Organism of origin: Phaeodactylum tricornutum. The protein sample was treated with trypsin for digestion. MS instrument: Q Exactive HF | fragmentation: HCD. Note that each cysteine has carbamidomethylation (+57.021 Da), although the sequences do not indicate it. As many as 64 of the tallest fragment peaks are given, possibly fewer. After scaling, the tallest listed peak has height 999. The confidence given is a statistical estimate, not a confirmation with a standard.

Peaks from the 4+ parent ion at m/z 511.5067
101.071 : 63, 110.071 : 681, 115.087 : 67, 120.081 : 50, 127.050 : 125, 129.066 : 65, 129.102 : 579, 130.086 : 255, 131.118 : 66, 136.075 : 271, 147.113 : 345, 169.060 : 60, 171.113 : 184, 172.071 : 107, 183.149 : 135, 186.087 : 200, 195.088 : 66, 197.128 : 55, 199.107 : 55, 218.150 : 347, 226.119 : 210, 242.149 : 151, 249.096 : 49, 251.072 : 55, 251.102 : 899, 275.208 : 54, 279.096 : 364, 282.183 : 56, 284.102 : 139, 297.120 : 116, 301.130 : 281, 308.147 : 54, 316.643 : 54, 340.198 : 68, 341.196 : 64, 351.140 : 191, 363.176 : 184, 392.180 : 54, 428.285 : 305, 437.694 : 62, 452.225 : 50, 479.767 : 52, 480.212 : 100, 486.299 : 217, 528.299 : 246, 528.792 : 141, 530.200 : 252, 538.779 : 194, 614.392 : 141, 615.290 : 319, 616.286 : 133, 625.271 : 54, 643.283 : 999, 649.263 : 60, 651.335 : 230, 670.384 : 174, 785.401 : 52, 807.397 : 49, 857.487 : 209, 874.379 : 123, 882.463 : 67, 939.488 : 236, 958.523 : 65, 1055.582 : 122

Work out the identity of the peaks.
{"147.113": "y1", "218.150": "y2", "428.285": "y4", "670.384": "y7", "882.463": "y9", "939.488": "y10", "538.779": "y11++", "651.335": "y13++", "301.130": "b2", "530.200": "b5", "643.283": "b6", "129.102": "y1-H2O", "130.086": "y1-NH3", "625.271": "b6-H2O", "615.290": "a6", "171.113": "internal GL", "172.071": "internal GN", "186.087": "internal NA", "195.088": "internal HG", "197.128": "internal VP", "226.119": "internal PQ", "282.183": "internal API", "363.176": "internal PQH", "101.071": "Imm-Q", "110.071": "Imm-H", "136.075": "Imm-Y"}

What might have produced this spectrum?
YHGDGLVPQHGPN(+0.98)GNAPIAK (confident)

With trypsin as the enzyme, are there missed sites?
Count: 0.

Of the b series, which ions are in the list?
b2, b5 and b6.